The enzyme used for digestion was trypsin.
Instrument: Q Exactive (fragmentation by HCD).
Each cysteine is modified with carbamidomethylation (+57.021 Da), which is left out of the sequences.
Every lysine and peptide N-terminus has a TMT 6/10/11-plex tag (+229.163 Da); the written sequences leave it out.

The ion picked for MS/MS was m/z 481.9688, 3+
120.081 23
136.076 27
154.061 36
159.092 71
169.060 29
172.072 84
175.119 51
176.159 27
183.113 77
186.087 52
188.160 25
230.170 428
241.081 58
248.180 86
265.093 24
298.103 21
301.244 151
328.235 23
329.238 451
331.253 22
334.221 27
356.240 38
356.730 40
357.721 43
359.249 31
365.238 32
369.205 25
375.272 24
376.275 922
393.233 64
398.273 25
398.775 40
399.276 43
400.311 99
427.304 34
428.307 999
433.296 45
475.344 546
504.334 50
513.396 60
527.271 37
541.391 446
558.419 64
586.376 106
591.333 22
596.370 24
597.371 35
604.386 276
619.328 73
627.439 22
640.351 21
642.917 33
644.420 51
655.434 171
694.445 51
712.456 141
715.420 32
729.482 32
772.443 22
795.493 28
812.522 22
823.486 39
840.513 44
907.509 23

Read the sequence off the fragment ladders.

The neutral mass is 1442.885 Da for the 3+ precursor at m/z 481.9688.

Here is the y series, read from the C-terminus and starting from water plus a proton (19.018):
y1 376.275: +357.257 = K(+229.16)
y2 475.344: +99.069 = V
y3 604.386: +129.042 = E
Whole peptide (MH+) minus the last y ion: 839.51 = a gap that this step does not resolve

b fragments, read from the N-terminus, starting with one proton (1.007):
b1 329.238: +328.231 = V with the terminal +229.16
b2 428.307: +99.069 = V
b3 541.391: +113.084 = L/I
b4 655.434: +114.043 = N
b5 712.456: +57.022 = G
b6 840.513: +128.057 = Q
From the final b ion to the whole peptide (MH+ minus water): 585.37 = a gap that this step does not resolve

Answer: the peptide is VVINGQEVK, with calculated mass 1442.886 Da. These steps cannot tell L from I.

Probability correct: 99%
Ions assigned: 172.072 -> int(NG), 186.087 -> int(GQ), 230.170 -> cleaved tag, 301.244 -> a1, 329.238 -> b1, 357.721 -> y4-H2O²⁺, 359.249 -> y1-NH3, 376.275 -> y1, 400.311 -> a2, 428.307 -> b2, 475.344 -> y2, 513.396 -> a3, 541.391 -> b3, 586.376 -> y3-H2O, 604.386 -> y3, 627.439 -> a4, 655.434 -> b4, 694.445 -> b5-H2O, 712.456 -> b5, 715.420 -> y4-NH3, 772.443 -> y5-NH3, 812.522 -> a6, 823.486 -> b6-NH3, 840.513 -> b6